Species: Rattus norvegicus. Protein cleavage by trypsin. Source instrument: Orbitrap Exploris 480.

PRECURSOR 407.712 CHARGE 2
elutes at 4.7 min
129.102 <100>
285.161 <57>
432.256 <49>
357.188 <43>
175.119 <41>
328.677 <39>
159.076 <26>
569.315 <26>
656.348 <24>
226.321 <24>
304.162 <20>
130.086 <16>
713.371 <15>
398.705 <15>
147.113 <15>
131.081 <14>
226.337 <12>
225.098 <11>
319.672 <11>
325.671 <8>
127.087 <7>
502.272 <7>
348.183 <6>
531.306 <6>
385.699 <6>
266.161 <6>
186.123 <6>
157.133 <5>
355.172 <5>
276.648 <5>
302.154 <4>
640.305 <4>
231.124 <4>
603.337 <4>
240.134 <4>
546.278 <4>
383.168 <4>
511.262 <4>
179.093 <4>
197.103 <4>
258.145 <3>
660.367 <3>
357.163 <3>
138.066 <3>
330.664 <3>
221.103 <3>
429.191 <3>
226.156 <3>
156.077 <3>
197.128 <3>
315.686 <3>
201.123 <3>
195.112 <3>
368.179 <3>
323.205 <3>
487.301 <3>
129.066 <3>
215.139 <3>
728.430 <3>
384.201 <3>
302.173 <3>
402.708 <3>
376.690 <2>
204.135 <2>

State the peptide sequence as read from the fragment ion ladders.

The neutral mass calculated from the precursor m/z 407.712 and charge 2+ is 813.409 Da.

y ladder, starting at 19.018 for water plus a proton, read from the C-terminus:
y1 175.119: +156.101 = R
y2 304.162: +129.043 = E
y3 432.256: +128.094 = K
y4 569.315: +137.059 = H
y5 656.348: +87.033 = S
y6 713.371: +57.023 = G
From the final y ion to the full peptide (MH+): 101.05 = T

The b-ion series, read from the N-terminus, with a start of 1.007 (one proton):
b2 159.076: +158.069 = a mass that would fit A + S, or G + T
b4 383.168: +224.092 = a mass that would fit H + S
b5 511.262: +128.094 = K
b6 640.305: +129.043 = E
MH+ minus water minus the last b ion: 156.10 = R

The match is TGSHKER (calculated mass 813.409 Da).

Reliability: 0.99
Peak assignments: a2 at 131.08, b2 at 159.08, y1 at 175.12, internal SH-CO at 197.10, internal SH at 225.10, internal KE-H2O at 240.13, internal KE at 258.15, internal HK at 266.16, y4-NH3^2+ at 276.65, y4^2+ at 285.16, y2 at 304.16, y5-H2O^2+ at 319.67, y5^2+ at 328.68, y6-H2O^2+ at 348.18, a4 at 355.17, y6^2+ at 357.19, b4 at 383.17, parent-H2O^2+ at 398.71, y3 at 432.26, b5 at 511.26, y4 at 569.32, b6 at 640.31, y5 at 656.35, y6 at 713.37